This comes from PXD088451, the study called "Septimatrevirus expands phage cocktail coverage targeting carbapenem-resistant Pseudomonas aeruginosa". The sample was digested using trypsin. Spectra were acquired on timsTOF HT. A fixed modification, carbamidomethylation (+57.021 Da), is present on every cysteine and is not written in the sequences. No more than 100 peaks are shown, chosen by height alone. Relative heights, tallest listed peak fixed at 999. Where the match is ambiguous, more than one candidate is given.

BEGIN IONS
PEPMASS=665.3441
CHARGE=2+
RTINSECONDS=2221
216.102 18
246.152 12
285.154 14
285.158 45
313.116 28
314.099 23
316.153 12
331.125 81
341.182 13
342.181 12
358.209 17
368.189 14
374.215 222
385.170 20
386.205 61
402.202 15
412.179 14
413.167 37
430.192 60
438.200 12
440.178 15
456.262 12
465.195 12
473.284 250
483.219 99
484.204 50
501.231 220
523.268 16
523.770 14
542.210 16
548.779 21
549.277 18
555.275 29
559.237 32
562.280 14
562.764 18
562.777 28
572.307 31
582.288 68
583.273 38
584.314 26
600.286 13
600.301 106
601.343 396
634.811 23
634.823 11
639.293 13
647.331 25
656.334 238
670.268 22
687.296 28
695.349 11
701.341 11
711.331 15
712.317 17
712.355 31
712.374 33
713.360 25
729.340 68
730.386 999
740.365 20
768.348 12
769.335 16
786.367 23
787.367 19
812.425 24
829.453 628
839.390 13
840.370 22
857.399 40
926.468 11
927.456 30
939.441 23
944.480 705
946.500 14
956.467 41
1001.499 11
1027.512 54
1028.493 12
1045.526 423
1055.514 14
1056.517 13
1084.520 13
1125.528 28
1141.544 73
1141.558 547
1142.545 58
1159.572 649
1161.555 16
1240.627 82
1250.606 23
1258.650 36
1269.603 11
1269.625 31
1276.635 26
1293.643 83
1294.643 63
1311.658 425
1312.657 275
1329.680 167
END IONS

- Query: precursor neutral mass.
  1328.674 Da, found by subtracting 1.00728 from the m/z and multiplying the difference by 2.

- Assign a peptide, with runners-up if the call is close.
  1. AVNTDVEQVQAR, 0.99

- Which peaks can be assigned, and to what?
  730.386 = y6+, 944.480 = y8+, 1159.572 = y10+, 829.453 = y7+, 1141.558 = y10-H2O+, 1045.526 = y9+, 601.343 = y5+, 473.284 = y4+, 656.334 = prec-H2O++, 374.215 = y3+, 501.231 = b5+, 1329.680 = prec+, 600.301 = b6+, 483.219 = b5-H2O+, 1240.627 = y11-H2O+, 331.125 = int NTD, 582.288 = b6-H2O+, 729.340 = b7+, 386.205 = b4+, 430.192 = int VNTD, 1027.512 = y9-H2O+, 484.204 = b5-NH3+, 956.467 = b9+, 857.399 = b8+, 583.273 = b6-NH3+, 1258.650 = y11+, 712.374 = y6-H2O+, 572.307 = a6+, 927.456 = y8-NH3+, 313.116 = int NTD-H2O, 584.314 = y5-NH3+, 812.425 = y7-NH3+, 939.441 = b9-NH3+, 840.370 = b8-NH3+, 712.317 = b7-NH3+, 358.209 = a4+, 523.268 = y9++, 711.331 = b7-H2O+, 523.770 = y9++ iso1, 368.189 = b4-H2O+, 285.154 = b3+, 839.390 = b8-H2O+, 1084.520 = b10+, 316.153 = int TDV, 456.262 = y4-NH3+, 1028.493 = y9-NH3+, 926.468 = y8-H2O+

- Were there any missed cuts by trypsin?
  Missed cleavages: none.

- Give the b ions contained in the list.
  b3, b4, b5, b6, b7, b8, b9 and b10.